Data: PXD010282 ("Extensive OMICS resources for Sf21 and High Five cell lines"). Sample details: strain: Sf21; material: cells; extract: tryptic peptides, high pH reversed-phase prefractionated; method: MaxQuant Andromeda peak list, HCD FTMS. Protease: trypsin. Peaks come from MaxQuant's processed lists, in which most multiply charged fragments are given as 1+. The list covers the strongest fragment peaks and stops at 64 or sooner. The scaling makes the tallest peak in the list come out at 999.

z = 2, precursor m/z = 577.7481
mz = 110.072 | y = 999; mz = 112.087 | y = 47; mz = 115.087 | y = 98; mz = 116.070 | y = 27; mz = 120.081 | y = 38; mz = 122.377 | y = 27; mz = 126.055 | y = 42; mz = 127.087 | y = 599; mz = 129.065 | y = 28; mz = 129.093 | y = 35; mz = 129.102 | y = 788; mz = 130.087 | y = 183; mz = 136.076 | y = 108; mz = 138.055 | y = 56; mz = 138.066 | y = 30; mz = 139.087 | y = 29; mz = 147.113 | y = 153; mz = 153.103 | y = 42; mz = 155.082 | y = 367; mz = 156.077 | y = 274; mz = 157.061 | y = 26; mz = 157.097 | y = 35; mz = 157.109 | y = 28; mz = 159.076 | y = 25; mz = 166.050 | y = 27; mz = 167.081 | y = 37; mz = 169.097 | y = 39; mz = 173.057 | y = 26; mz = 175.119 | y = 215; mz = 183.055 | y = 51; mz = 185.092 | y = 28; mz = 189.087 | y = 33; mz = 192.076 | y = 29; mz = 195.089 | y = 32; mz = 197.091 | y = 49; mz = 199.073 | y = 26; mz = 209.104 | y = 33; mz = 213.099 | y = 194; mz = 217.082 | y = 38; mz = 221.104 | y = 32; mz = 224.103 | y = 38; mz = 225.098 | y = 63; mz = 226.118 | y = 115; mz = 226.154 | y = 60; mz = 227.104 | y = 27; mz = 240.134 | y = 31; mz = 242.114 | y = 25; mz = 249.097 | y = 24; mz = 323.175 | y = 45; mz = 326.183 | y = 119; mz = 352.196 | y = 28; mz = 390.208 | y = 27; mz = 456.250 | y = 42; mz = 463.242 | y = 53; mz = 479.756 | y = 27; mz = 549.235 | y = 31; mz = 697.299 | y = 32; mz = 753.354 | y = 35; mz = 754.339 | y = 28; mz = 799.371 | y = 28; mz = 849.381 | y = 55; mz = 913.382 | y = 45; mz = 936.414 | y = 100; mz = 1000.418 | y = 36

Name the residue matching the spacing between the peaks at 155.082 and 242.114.
Between the peaks lies a gap of 87.032, matching serine (S), for which the residue mass is 87.032.

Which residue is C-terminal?
Histidine (H).

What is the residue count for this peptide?
11 residues in total.

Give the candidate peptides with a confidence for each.
GPSSESM[+15.9949]HIGH - 99%

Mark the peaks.
110.072,Imm-H
127.087,a2
138.066,y1-H2O
155.082,b2
156.077,y1
157.097,internal PS-CO
167.081,internal PS-H2O
185.092,internal PS
189.087,internal SE-CO
195.089,y2-H2O
199.073,internal SE-H2O
213.099,y2
217.082,internal SE
224.103,b3-H2O
242.114,b3
326.183,y3
463.242,y4
549.235,y10++
849.381,y8-CH4SO
913.382,y8
936.414,y9-CH4SO
1000.418,y9